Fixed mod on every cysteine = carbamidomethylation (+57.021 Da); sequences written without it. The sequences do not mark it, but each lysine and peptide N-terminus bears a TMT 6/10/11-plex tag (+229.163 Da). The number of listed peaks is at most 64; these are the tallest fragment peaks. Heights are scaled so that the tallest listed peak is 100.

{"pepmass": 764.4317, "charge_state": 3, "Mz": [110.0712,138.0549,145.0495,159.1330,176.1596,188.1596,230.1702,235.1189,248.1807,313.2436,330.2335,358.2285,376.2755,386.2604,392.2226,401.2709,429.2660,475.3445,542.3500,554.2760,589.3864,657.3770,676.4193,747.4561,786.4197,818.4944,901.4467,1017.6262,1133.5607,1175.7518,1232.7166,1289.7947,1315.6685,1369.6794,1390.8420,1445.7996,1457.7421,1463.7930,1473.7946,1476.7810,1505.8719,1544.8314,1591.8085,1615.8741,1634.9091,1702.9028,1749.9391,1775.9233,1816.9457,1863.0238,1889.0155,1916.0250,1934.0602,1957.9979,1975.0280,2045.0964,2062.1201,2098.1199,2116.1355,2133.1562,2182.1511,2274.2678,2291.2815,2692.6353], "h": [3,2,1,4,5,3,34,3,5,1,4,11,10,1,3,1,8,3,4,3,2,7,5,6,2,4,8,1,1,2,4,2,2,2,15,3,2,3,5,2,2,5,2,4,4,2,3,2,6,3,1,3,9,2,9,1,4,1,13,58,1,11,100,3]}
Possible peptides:
#1 QAIDEDTNKAASNVK, 99%
Mods: only the fixed ones; Precursor mass error: -0.2 ppm; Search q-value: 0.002; Protein's organism: Homo sapiens; Neutral mass: 2290.273 Da
Ions assigned: {"376.2755": "y1 +K", "475.3445": "y2 +V", "589.3864": "y3 +N", "676.4193": "y4 +S", "747.4561": "y5 +A", "818.4944": "y6 +A", "1175.7518": "y7 +K", "1289.7947": "y8 +N", "1390.8420": "y9 +T", "1505.8719": "y10 +D", "1634.9091": "y11 +E", "1749.9391": "y12 +D", "1863.0238": "y13 +I", "1934.0602": "y14 +A", "358.2285": "b1 +Q", "429.2660": "b2 +A", "542.3500": "b3 +I", "657.3770": "b4 +D", "786.4197": "b5 +E", "901.4467": "b6 +D", "1473.7946": "b9 +TNK", "1544.8314": "b10 +A", "1615.8741": "b11 +A", "1702.9028": "b12 +S", "1816.9457": "b13 +N", "1916.0250": "b14 +V", "330.2335": "a1", "401.2709": "a2", "1445.7996": "a9", "2291.2815": "precursor", "230.1702": "tag ion"}

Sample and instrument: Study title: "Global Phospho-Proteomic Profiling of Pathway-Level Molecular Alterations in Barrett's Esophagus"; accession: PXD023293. The sample material stems from Homo sapiens. Experimental condition: material: esophageal biopsy; multiplexed: Barrett's esophagus, paired adjacent normal and non-Barrett's control biopsies. Proteolysis: trypsin. Instrument for these spectra: Q Exactive HF-X. Multiply charged fragments may be listed at their singly charged m/z, since the data were charge-deconvoluted.